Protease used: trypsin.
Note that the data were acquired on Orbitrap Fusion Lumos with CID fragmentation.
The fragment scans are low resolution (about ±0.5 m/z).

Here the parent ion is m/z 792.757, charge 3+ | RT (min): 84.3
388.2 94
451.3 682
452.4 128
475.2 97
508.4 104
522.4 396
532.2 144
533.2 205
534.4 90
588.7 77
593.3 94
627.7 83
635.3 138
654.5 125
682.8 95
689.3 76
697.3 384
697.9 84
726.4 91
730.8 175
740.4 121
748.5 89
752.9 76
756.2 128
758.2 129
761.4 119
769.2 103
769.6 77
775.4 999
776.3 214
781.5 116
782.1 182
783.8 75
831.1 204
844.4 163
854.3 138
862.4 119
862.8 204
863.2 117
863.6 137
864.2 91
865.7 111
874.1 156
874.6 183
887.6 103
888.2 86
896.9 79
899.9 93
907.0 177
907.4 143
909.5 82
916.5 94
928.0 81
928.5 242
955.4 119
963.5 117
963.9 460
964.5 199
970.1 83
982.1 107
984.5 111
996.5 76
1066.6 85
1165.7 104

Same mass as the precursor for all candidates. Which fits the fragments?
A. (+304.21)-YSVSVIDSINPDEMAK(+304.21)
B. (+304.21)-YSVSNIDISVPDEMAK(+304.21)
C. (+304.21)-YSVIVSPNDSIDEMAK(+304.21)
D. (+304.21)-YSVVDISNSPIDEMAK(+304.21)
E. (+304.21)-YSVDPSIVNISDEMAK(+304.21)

E, i.e. (+304.21)-YSVDPSIVNISDEMAK(+304.21).

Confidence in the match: confident, 99%
Peak labels: {"y1": 451.3, "b15(2+)": 963.9, "y2": 522.4, "b10(2+)": 697.3, "y11(2+)": 756.2, "y1+i": 452.4, "b3": 654.5, "b11(2+)": 740.4, "b13(2+) or y13(2+)": 862.4, "y6": 984.5, "b8": 1165.7, "b4": 769.2, "b7": 1066.6, "b14(2+)": 928.0}